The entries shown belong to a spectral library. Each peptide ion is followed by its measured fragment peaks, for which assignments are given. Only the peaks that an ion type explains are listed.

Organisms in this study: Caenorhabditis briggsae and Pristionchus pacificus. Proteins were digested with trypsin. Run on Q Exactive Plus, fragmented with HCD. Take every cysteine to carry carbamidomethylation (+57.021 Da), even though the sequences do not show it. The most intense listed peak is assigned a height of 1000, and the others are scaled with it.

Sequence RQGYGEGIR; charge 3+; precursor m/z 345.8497
> 84.045 147 <immonium E-H2O>
> 86.097 467 <immonium L/I>
> 102.055 225 <immonium E>
> 136.076 1000 <immonium Y>
> 157.109 35 <y1-H2O>
> 158.093 38 <y1-NH3>
> 175.119 285 <y1>
> 285.167 69 <b2>
> 314.194 46 <a3>
> 342.189 430 <b3>
> 456.257 39 <y4-H2O>
> 474.266 92 <y4>
> 477.257 73 <a4>
> 505.251 110 <b4>
> 513.277 59 <y5-H2O>
> 531.289 247 <y5>
> 562.274 128 <b5>
Conf.: 98%

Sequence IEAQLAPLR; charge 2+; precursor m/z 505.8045
> 70.066 106 <immonium P>
> 84.045 36 <immonium E-H2O>
> 86.097 1000 <immonium L/I>
> 101.071 47 <immonium Q>
> 102.055 48 <immonium E>
> 175.119 65 <y1>
> 183.149 23 <internal PL-CO>
> 200.103 117 <internal AQ>
> 211.144 23 <internal PL>
> 215.139 415 <a2>
> 243.134 459 <b2>
> 296.162 22 <b3-H2O>
> 311.135 32 <internal EAQ-H2O>
> 313.188 32 <internal AQL>
> 314.170 79 <b3>
> 329.146 31 <internal EAQ>
> 384.742 23 <y7^2+>
> 385.256 152 <y3>
> 424.220 16 <b4-H2O>
> 442.231 51 <b4>
> 456.293 258 <y4>
> 569.377 290 <y5>
> 680.405 22 <y6-NH3>
> 697.436 146 <y6>
> 768.472 476 <y7>
> 879.507 24 <y8-H2O>
> 897.517 107 <y8>
Conf.: 99%

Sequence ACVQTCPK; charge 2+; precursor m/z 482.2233
> 70.066 102 <immonium P>
> 72.082 594 <immonium V>
> 84.045 57 <immonium Q-NH3>
> 84.082 155 <immonium K-NH3>
> 101.071 71 <immonium Q>
> 129.103 188 <y1-H2O>
> 133.043 65 <immonium C(cam)>
> 147.113 71 <y1>
> 204.080 357 <a2>
> 226.156 46 <y2-H2O>
> 228.135 51 <internal VQ>
> 232.075 1000 <b2>
> 232.112 122 <internal CV-CO>
> 244.166 228 <y2>
> 260.106 58 <internal CV>
> 262.088 46 <internal TC>
> 331.144 87 <b3>
> 366.687 45 <y6^2+>
> 390.146 46 <internal QTC>
> 404.198 75 <y3>
> 437.700 47 <y7-H2O^2+>
> 446.707 187 <y7^2+>
> 505.244 279 <y4>
> 615.289 87 <y5-H2O>
> 616.273 124 <y5-NH3>
> 633.302 551 <y5>
> 732.371 890 <y6>
Conf.: 99%

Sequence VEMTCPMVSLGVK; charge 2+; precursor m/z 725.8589
> 102.055 29 <immonium E>
> 104.053 96 <immonium M>
> 129.103 43 <y1-H2O>
> 130.086 33 <y1-NH3>
> 133.043 98 <immonium C(cam)>
> 147.113 81 <y1>
> 201.124 485 <a2>
> 205.101 76 <internal MT-CO>
> 215.085 26 <internal MT-H2O>
> 229.118 991 <b2>
> 233.096 128 <internal MT>
> 262.086 90 <internal TC>
> 303.203 80 <y3>
> 328.170 30 <internal PMV>
> 344.127 43 <internal EMT-H2O>
> 360.159 146 <b3>
> 362.139 28 <internal EMT>
> 375.116 119 <internal MTC-H2O>
> 393.127 44 <internal MTC>
> 415.743 50 <y8^2+>
> 416.290 44 <y4>
> 443.196 76 <b4-H2O>
> 461.206 92 <b4>
> 488.203 26 <internal CPMV>
> 495.760 186 <y9^2+>
> 503.319 167 <y5>
> 546.284 31 <y10^2+>
> 602.388 41 <y6>
> 602.795 82 <y11-H2O^2+>
> 603.225 26 <b5-H2O>
> 611.805 42 <y11^2+>
> 621.235 31 <b5>
> 716.856 39 <precursor-H2O^2+>
> 733.432 51 <y7>
> 830.481 1000 <y8>
> 990.512 389 <y9>
> 1091.559 371 <y10>
> 1222.600 315 <y11>
Conf.: 99%

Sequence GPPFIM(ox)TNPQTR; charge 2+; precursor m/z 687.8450
> 120.081 215 <immonium F>
> 127.087 1000 <a2>
> 155.082 850 <b2>
> 175.119 198 <y1>
> 252.134 203 <b3>
> 371.206 85 <a4>
> 399.204 175 <b4>
> 501.282 186 <y4>
> 512.282 157 <b5>
> 610.809 234 <y10^2+>
> 615.315 119 <y5>
> 716.372 211 <y6>
> 863.404 333 <y7>
> 976.491 256 <y8>
> 1156.611 169 <y10-CH4SO>
> 1220.608 619 <y10>
Conf.: 99%